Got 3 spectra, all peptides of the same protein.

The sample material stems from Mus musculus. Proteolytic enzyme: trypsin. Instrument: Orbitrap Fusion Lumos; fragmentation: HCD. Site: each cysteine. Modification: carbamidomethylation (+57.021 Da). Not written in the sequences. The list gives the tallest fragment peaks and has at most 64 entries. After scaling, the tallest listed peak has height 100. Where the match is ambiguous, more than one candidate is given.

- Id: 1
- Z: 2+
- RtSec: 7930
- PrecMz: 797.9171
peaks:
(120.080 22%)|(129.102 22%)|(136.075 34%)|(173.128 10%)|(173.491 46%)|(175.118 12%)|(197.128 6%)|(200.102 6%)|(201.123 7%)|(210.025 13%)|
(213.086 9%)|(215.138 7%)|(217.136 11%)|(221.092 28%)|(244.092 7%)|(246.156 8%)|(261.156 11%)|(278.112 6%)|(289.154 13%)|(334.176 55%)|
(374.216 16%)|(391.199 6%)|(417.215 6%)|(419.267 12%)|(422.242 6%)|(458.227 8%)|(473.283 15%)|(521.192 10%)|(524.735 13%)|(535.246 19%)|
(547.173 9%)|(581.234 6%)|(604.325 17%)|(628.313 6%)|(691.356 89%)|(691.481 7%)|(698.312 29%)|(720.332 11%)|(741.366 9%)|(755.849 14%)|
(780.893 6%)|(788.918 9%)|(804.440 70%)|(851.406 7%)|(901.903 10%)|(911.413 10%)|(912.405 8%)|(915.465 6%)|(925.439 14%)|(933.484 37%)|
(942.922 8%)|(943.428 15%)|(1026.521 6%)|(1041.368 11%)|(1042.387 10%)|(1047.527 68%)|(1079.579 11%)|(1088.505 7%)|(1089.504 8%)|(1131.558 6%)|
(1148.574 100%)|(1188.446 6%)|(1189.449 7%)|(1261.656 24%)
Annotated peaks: 136.075 immonium Y | 173.128 internal-IS-28 | 175.118 y1 | 197.128 internal-LT-18 | 200.102 internal-QA | 201.123 internal-IS | 215.138 internal-LT | 221.092 b2 | 244.092 internal-NE | 246.156 y2 | 334.176 b3 | 374.216 y3 | 458.227 internal-LTNE | 473.283 y4 | 604.325 y5 | 691.356 y6 | 788.918 precursor-18^2 | 804.440 y7 | 915.465 y8-18 | 933.484 y8 | 1047.527 y9 | 1148.574 y10 | 1261.656 y11
Call: YGLLTNEISMVQAR
Confidence: 99%
Runners-up: none close

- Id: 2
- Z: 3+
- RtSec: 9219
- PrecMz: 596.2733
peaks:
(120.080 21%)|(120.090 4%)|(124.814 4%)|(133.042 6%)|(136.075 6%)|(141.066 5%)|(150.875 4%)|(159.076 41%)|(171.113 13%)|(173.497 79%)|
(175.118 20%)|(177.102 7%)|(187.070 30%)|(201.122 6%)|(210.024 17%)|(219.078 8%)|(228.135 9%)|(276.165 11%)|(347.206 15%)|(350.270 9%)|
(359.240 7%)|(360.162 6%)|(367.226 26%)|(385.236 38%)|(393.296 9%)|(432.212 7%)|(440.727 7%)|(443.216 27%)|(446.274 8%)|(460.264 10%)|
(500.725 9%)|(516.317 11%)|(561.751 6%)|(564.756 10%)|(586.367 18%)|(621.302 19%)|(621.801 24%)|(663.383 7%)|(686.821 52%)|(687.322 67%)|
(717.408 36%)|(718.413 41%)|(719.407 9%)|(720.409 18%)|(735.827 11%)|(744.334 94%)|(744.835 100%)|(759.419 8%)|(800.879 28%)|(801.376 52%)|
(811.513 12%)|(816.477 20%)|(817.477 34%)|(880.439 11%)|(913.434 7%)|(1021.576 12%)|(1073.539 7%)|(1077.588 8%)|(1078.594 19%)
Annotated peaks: 120.080 immonium F | 136.075 immonium Y | 159.076 a2 | 175.118 y1 | 187.070 b2 | 360.162 internal-LDM | 443.216 y6^2 | 460.264 y3 | 500.725 y7^2 | 564.756 y8^2 | 621.302 y9^2 | 621.801 y9^2 iso1 | 686.821 y10^2 | 687.322 y10^2 iso1 | 735.827 y11-17^2 | 744.334 y11^2 | 744.835 y11^2 iso1 | 800.879 y12^2 | 801.376 y12^2 iso1
Call: DALDMLQDFYDRER
Confidence: 99%
Runners-up: none close

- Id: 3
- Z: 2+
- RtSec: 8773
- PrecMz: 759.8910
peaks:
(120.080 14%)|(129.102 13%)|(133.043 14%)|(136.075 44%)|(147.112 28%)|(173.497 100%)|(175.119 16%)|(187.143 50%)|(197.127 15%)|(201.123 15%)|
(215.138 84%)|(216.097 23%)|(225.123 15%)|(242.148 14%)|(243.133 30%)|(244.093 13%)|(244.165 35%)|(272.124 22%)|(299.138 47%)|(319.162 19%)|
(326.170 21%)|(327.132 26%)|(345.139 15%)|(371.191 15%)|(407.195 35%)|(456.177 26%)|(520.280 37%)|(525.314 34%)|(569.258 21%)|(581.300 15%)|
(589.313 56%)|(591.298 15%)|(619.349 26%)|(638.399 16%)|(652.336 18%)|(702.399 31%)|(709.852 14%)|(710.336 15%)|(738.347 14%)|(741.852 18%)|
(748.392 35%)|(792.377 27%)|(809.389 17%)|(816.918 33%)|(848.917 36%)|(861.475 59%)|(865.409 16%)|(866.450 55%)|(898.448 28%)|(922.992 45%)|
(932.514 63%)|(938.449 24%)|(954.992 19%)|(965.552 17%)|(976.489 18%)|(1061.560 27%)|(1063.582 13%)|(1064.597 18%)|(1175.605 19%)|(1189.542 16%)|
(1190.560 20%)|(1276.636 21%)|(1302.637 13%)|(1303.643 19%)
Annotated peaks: 129.102 y1-18 | 147.112 y1 | 215.138 a2 | 225.123 b2-18 | 243.133 b2 | 326.170 b3-18 | 327.132 internal-TNE-18 | 345.139 internal-TNE | 407.195 y3 | 520.280 y4 | 569.258 b5-18 | 619.349 y5 | 748.392 y6 | 861.475 y7 | 932.514 y8 | 1061.560 y9 | 1175.605 y10 | 1276.636 y11
Call: ELTNEALEVLMEK
Confidence: 99%
Runners-up: none close

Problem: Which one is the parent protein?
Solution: ATP-dependent RNA helicase DHX58 (Dhx58, Q99J87).

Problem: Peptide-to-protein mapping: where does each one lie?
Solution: DALDMLQDFYDRER (301-314), YGLLTNEISMVQAR (456-469), ELTNEALEVLMEK (493-505).

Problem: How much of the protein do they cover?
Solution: Out of 678 residues, 41; that is 6%.